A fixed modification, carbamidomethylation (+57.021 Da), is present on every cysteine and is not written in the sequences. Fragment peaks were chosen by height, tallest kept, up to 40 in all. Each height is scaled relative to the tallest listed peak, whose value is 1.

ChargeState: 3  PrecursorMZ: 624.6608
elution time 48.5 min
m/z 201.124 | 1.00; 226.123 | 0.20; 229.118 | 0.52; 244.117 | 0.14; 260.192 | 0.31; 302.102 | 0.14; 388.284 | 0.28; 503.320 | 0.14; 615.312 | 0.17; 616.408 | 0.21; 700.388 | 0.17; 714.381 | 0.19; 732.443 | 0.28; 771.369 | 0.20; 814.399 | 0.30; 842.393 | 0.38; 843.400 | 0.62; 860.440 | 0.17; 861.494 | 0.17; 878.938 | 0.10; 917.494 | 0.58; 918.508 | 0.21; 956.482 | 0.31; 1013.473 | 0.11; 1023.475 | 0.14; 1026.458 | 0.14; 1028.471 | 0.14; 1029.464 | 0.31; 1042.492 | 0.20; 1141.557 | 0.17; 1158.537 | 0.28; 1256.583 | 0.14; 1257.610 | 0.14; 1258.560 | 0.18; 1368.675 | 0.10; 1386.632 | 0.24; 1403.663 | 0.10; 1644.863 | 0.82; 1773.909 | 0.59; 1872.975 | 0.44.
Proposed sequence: VEVERDNLGEDLDKLK
ID confidence: fairly confident
Chemical formula: C79H134N22O30
Order not fixed by the main ion series: V1-E2, V3-N7, G9-E10, D13-K14, L15-K16
Interpreted peaks: {"260.192": "y2+ +LK", "503.320": "y4+ +DK", "616.408": "y5+ +L", "917.494": "y8+ +GED", "229.118": "b2+ +VE", "842.393": "b7+", "1141.557": "b10+ +LGE", "1256.583": "b11+ +D", "201.124": "a2+"}

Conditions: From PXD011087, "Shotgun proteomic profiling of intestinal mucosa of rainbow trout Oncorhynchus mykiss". Species sampled: Oncorhynchus mykiss. Posterior intestinal mucosa scraped, pooled from 3 fish, lysed in urea/thiourea/CHAPS buffer, FASP digestion with trypsin/Lys-C, iRT peptides spiked; microflow C18 LC on TripleTOF 5600+, information-dependent acquisition (Top-40) for library, SWATH for quantification. Sample details: material: posterior intestinal mucosa; treatment: mock exposure (sterile tryptic soya broth); time: 3 days post exposure; extract: FASP tryptic digest. Proteins were proteolysed with trypsin. Data were collected on TripleTOF 5600.